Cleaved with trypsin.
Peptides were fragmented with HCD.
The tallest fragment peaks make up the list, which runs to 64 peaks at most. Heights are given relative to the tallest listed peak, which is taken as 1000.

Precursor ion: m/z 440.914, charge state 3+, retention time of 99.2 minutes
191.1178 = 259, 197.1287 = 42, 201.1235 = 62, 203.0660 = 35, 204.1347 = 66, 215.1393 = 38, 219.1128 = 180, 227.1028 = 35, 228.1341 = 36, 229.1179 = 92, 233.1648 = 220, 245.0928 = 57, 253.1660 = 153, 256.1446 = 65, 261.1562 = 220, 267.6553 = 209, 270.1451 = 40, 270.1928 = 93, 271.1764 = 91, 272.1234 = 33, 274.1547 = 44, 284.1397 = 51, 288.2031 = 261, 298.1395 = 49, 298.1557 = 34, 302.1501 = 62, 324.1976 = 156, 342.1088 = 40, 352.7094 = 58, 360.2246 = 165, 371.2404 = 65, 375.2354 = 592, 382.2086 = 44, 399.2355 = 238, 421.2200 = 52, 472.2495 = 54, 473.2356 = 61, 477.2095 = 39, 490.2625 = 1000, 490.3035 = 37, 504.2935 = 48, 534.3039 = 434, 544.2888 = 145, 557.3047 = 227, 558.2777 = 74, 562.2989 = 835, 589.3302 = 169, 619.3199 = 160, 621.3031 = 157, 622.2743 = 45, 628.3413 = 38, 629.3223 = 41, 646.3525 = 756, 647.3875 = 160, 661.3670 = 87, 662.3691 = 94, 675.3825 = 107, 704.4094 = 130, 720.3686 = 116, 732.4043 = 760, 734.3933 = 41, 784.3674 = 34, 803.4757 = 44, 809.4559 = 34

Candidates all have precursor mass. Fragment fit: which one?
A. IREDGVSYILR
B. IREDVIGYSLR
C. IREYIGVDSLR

Which one? C, IREYIGVDSLR. Matched b and y ions: 3 for A, 4 for B and 10 for C.

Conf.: near certain
Assignments: 191.1178 b3-H2O^2+, 201.1235 int SL, 203.0660 int DS, 253.1660 b2-NH3, 270.1928 b2, 271.1764 y2-NH3, 272.1234 int GVD, 288.2031 y2, 371.2404 a3, 375.2354 y3, 382.2086 b3-NH3, 399.2355 b3, 472.2495 y4-H2O, 473.2356 y4-NH3, 490.2625 y4, 534.3039 a4, 544.2888 b4-H2O, 562.2989 b4, 589.3302 y5, 628.3413 y6-H2O, 629.3223 y6-NH3, 646.3525 y6, 647.3875 a5, 675.3825 b5, 704.4094 a6, 732.4043 b6